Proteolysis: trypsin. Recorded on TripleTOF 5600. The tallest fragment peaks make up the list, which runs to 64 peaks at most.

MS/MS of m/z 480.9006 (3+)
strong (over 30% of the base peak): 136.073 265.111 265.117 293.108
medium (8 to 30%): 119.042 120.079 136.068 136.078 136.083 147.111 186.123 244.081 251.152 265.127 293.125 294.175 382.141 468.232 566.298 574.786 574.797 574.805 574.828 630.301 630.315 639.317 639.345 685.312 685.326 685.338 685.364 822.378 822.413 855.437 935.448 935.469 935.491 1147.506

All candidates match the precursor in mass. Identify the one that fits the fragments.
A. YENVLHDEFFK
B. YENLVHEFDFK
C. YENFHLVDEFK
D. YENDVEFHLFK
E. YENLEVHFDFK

A

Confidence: 99%
Annotated peaks: {"265.117": "a2+", "293.108": "b2+", "136.078": "immonium Y", "639.317": "y10++", "120.079": "immonium F", "574.786": "y9++", "630.301": "y10-H2O++", "822.378": "y6+", "147.111": "y1+", "294.175": "y2+", "468.232": "y7++", "685.312": "y5+", "935.469": "y7+", "1147.506": "b9+"}